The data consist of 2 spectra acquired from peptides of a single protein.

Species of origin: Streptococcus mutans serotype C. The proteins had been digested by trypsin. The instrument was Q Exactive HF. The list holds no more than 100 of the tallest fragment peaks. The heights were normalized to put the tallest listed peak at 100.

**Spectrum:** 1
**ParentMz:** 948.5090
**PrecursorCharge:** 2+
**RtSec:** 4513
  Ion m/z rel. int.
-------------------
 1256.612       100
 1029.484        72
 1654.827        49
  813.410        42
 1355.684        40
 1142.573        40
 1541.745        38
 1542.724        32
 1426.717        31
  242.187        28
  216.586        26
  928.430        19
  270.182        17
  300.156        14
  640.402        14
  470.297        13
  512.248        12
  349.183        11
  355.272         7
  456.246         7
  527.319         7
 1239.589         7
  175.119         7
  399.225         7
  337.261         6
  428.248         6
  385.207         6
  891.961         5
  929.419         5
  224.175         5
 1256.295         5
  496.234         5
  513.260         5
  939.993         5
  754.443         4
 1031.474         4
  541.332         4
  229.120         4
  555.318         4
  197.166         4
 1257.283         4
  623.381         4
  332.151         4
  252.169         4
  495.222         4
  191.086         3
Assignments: y1 = 175.119 | y3 = 349.183 | y4 = 512.248 | y7 = 813.410 | y8 = 928.430 | y9 = 1029.484 | y10 = 1142.573 | y11 = 1256.612 | y12 = 1355.684 | y13 = 1426.717 | y14 = 1541.745 | y15 = 1654.827 | y16 2+ = 891.961 | b2 = 242.187 | b3 = 355.272 | b4 = 470.297 | b5 = 541.332 | b6 = 640.402 | b7 = 754.443 | y4-NH3 = 495.222 | y11-NH3 = 1239.589 | b2-H2O = 224.175 | b3-H2O = 337.261 | b6-NH3 = 623.381 | prec-NH3 2+ = 939.993 | int LD = 229.120 | int LDA = 300.156 | int LDAV = 399.225 | int KLDA = 428.248
Best hit: LKLDAVNLTDSTLYSSR
Match probability: 0.99
Other candidates: none

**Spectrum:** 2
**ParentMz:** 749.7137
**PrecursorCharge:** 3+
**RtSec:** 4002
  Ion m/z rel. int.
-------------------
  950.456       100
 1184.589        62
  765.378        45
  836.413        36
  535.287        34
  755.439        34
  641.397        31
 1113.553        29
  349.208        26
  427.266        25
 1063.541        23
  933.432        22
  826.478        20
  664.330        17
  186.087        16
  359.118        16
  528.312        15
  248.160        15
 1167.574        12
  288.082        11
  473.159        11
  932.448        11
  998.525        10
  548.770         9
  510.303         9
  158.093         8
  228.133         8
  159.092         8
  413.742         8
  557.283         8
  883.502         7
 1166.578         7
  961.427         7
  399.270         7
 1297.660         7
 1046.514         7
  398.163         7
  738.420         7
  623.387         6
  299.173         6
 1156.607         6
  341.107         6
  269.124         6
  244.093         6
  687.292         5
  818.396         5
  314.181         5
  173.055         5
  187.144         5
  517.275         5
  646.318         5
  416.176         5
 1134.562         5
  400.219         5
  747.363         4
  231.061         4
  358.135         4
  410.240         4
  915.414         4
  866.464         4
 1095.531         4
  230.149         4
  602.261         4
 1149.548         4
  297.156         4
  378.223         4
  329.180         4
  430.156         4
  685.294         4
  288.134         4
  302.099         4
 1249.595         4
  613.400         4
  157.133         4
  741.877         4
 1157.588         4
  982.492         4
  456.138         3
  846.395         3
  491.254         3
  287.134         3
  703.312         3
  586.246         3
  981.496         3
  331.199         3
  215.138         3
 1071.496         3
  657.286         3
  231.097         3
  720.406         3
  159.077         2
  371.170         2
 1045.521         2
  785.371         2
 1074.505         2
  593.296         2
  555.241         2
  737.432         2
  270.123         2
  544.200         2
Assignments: y2 = 248.160 | y3 = 349.208 | y4 = 535.287 | y5 = 664.330 | y6 = 765.378 | y7 = 836.413 | y8 = 950.456 | y9 = 1063.541 | y11 = 1249.595 | b3 = 314.181 | b4 = 427.266 | b5 = 528.312 | b6 = 641.397 | b7 = 755.439 | b7 2+ = 378.223 | b8 = 826.478 | b8 2+ = 413.742 | b9 = 883.502 | b10 = 998.525 | b11 = 1113.553 | b11 2+ = 557.283 | b12 = 1184.589 | b15 2+ = 741.877 | y2-H2O = 230.149 | y3-H2O = 331.199 | y4-H2O = 517.275 | y5-H2O = 646.318 | y6-H2O = 747.363 | y7-H2O = 818.396 | y8-H2O = 932.448 | y8-NH3 = 933.432 | y9-H2O = 1045.521 | y9-NH3 = 1046.514 | b3-NH3 = 297.156 | b4-NH3 = 410.240 | b5-H2O = 510.303 | b6-H2O = 623.387 | b7-H2O = 737.432 | b7-NH3 = 738.420 | b9-NH3 = 866.464 | b10-NH3 = 981.496 | b10-NH3 2+ = 491.254 | b11-H2O = 1095.531 | b11-NH3 2+ = 548.770 | b12-H2O = 1166.578 | a4 = 399.270 | a6 = 613.400 | int GQ-CO = 158.093 | int GD = 173.055 | int GQ = 186.087 | int IT-CO = 187.144 | int IT = 215.138 | int IN = 228.133 | int DD = 231.061 | int TE = 231.097 | int AGD = 244.093 | int NAT-H2O = 269.124 | int WT-H2O = 270.123 | int NAT = 287.134 | int GDD = 288.082 | int WT = 288.134 | int GQI = 299.173 | int DDA = 302.099 | int TIN = 329.180 | int NAGD = 358.135 | int AGDD = 359.118 | int GQIT = 400.219 | int NATE = 416.176 | imm W = 159.092 | b10-NH3 isotope = 982.492
Best hit: KGQITINAGDDAINATEWTTK
Match probability: 0.99
Other candidates: none

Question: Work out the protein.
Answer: Carbohydrate-binding domain-containing protein (IGS65_007965, A0AAX1K1I4).

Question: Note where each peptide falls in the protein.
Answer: LKLDAVNLTDSTLYSSR (229-245), KGQITINAGDDAINATEWTTK (396-416).

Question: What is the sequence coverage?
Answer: 6% coverage, from 38 of 613 residues.